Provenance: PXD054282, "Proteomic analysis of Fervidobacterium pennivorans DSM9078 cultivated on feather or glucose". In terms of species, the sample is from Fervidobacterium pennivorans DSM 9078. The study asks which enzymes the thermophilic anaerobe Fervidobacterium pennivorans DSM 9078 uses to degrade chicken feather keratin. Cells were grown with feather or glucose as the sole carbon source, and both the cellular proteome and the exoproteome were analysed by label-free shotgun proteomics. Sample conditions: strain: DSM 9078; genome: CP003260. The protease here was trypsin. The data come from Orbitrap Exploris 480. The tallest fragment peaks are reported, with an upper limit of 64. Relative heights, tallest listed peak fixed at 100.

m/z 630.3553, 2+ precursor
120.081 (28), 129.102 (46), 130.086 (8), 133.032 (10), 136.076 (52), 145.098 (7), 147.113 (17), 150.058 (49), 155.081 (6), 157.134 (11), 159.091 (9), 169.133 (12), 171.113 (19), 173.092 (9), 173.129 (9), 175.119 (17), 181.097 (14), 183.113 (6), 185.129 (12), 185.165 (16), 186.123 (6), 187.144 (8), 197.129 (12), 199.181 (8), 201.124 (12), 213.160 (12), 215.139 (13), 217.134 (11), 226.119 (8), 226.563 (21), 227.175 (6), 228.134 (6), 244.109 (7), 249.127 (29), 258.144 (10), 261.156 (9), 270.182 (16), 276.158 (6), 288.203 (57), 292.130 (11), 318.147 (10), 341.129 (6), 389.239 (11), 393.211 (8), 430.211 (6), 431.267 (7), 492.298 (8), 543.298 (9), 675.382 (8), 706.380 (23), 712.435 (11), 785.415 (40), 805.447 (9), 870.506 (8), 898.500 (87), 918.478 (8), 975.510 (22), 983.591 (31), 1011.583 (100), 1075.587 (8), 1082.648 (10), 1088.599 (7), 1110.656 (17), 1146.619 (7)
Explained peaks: 1011.583 is b9+, 898.500 is b8+, 150.058 is y1+, 785.415 is b7+, 983.591 is a9+, 249.127 is y2+, 1110.656 is b10+, 185.129 is b2+, 157.134 is a2+, 1075.587 is y9+, 870.506 is a8+, 393.211 is b7++, 1146.619 is y10+
Interpretation: IADSRIELLVM
Confidence in the match: 99%
PTMs: none
Explained intensity: 37%
Bonds covered: 6 of 10
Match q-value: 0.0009
Protein: Glycosyltransferase (Ferpe_0109, H9U9S8)
Organism: Fervidobacterium pennivorans
Peptide ends: one end was not made by the enzyme
Order not shown by the fragments: D3-E7